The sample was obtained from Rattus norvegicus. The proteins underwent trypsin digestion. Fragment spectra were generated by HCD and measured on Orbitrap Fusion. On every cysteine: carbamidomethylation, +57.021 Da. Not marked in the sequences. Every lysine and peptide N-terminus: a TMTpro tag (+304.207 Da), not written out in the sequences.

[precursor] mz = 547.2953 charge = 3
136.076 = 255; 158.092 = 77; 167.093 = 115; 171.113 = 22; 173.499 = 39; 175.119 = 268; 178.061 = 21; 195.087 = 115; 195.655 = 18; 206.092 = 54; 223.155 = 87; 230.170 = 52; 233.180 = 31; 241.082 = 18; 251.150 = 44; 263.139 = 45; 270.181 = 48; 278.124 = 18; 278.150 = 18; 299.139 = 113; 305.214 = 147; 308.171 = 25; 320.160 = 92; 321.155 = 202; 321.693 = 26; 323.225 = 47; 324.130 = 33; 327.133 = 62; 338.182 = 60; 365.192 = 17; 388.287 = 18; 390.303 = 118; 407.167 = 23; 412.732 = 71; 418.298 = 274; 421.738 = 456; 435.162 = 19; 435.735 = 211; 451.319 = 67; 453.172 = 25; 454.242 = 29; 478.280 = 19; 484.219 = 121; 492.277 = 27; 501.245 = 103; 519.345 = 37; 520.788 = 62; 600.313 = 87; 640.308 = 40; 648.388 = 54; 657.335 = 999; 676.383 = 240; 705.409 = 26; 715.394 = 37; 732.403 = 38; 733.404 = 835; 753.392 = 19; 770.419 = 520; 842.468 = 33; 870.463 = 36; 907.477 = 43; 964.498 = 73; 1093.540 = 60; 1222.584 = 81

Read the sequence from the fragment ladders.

With a charge of 3+, the precursor at m/z 547.2953 amounts to 1638.864 Da as a neutral molecule.

Reading the y ions from the C-terminus, with water plus a proton (19.018) as the start:
y1 175.119: +156.101 = R
y2 338.182: +163.063 = Y
y3 501.245: +163.063 = Y
y4 600.313: +99.068 = V
y5 657.335: +57.022 = G
y6 770.419: +113.084 = L/I
y7 907.477: +137.058 = H
y8 964.498: +57.021 = G
y9 1093.540: +129.042 = E
y10 1222.584: +129.044 = E
Step from the last y ion to MH+: 417.29 = L/I with the terminal +304.21

Take a proton (1.007) as the start and read the b series from the N-terminus:
b1 418.298: +417.291 = L/I with the terminal +304.21
b3 676.383: +258.085 = possibly E + E
b4 733.404: +57.021 = G
b5 870.463: +137.059 = H

IEEGHIGVYYR matches; calculated mass 1638.869 Da. Note that the steps do not separate L from I.

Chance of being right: 99%
Fragment matches:
Imm-Y	136.08
y1-17	158.09
int(GH-28)	167.09
int(IG)	171.11
y1	175.12
int(GH)	195.09
int(HI-28)	223.16
int(HI)	251.15
int(VY)	263.14
int(IGV)	270.18
int(YY-28)	299.14
cleaved tag	305.21
int(GHI)	308.17
int(GVY)	320.16
y2-17	321.16
int(EGH)	324.13
int(YY)	327.13
y2	338.18
int(GHIG)	365.19
a1	390.30
b1	418.30
b5^2	435.74
int(EEGH)	453.17
y7^2	454.24
y3-17	484.22
b6^2	492.28
y3	501.25
a2	519.35
b7^2	520.79
y4	600.31
y5-17	640.31
a3	648.39
y5	657.34
b3	676.38
a4	705.41
b4-18	715.39
b4	733.40
y6-17	753.39
y6	770.42
a5	842.47
b5	870.46
y7	907.48
y8	964.50
y9	1093.54
y10	1222.58